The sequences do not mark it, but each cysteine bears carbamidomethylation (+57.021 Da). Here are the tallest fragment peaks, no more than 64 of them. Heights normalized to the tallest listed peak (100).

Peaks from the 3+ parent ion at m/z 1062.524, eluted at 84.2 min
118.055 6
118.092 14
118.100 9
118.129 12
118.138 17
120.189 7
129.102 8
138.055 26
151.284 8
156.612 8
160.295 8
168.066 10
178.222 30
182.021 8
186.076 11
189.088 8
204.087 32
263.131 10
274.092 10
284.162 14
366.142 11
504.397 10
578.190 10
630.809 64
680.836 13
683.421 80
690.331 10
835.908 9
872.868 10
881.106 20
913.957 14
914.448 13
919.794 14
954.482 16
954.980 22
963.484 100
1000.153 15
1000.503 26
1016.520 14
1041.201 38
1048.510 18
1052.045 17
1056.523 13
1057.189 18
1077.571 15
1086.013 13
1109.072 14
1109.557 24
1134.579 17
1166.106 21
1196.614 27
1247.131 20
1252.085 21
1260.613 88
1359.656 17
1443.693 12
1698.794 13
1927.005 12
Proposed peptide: TSLEDFYLDEERTVKVPM(+15.99)MSDPQAVLR (good, 85%)
Theoretical neutral mass: 3184.5421 Da | Share of listed intensity explained: 46% | Backbone bonds with an ion: 8 of 26 | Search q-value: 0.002 | Source protein: Pigment epithelium-derived factor (SERPINF1, Q95121) | Species: Bos taurus | Measured neutral mass: 3184.550 Da
Labelled peaks: 189.088 -> b2 | 284.162 -> b3-H2O | 630.809 -> y11²⁺ | 683.421 -> y6 | 913.957 -> b15²⁺ | 954.482 -> b16-H2O²⁺ | 954.980 -> b16-NH3²⁺ | 963.484 -> b16²⁺ | 1016.520 -> y9 | 1056.523 -> precursor-H2O³⁺ | 1109.072 -> y19²⁺ | 1196.614 -> y11-CH4SO | 1247.131 -> y21²⁺ | 1252.085 -> b21²⁺ | 1260.613 -> y11 | 1698.794 -> b14

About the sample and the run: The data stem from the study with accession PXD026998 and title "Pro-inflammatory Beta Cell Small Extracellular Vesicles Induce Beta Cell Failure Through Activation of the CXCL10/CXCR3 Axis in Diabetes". Biological source: Mus musculus. Digested with trypsin. For these measurements the instrument was Orbitrap Fusion Lumos and fragmentation was done by HCD.